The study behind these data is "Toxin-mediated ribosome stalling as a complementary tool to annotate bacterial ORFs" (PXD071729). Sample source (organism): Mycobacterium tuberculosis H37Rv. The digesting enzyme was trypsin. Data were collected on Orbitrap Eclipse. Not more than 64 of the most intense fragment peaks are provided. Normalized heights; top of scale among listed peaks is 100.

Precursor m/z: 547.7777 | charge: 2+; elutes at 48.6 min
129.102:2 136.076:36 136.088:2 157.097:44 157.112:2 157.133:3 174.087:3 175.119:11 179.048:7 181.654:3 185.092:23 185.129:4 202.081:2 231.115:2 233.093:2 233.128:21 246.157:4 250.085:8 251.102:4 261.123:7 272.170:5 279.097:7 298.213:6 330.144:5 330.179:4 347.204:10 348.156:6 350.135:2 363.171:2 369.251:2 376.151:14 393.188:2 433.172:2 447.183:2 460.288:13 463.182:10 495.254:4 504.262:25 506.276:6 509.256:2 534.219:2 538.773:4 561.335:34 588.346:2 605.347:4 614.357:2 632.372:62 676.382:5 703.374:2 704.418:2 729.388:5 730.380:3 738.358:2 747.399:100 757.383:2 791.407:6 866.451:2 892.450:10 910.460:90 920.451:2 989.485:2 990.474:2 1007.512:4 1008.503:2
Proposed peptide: SPYDATLTAR
Estimated confidence: very high
Mods: none
Formula: C47H75N13O17
Theoretical neutral mass: 1093.5404 Da
Share of listed intensity explained: 84%
Backbone bonds with an ion: 9 of 9
Protein match: Glutamyl-tRNA(Gln) amidotransferase subunit A (gatA, P9WQA1)
Residues: 103-112
Species: Mycobacterium tuberculosis
Observed mass: 1093.541 Da
Ion assignments: 136.076 (imm. Y), 157.097 (a2), 175.119 (y1), 185.092 (b2), 233.128 (internal PY-CO), 246.157 (y2), 251.102 (internal YD-CO), 261.123 (internal PY), 279.097 (internal YD), 330.144 (b3-H2O), 330.179 (y3-NH3), 347.204 (y3), 348.156 (b3), 350.135 (internal YDA), 376.151 (internal PYD), 460.288 (y4), 463.182 (b4), 495.254 (y9-H2O++), 504.262 (y9++), 534.219 (b5), 538.773 (precursor-H2O++), 561.335 (y5), 614.357 (y6-H2O), 632.372 (y6), 729.388 (y7-H2O), 747.399 (y7), 892.450 (y8-H2O), 910.460 (y8), 1007.512 (y9)
Apparently also in the isolation window: NSTDAVLMSR/2 at m/z 547.27, with 202.081 (b2), 393.188 (y3), 506.276 (y4), 605.347 (y5), 676.382 (y6), 791.407 (y7)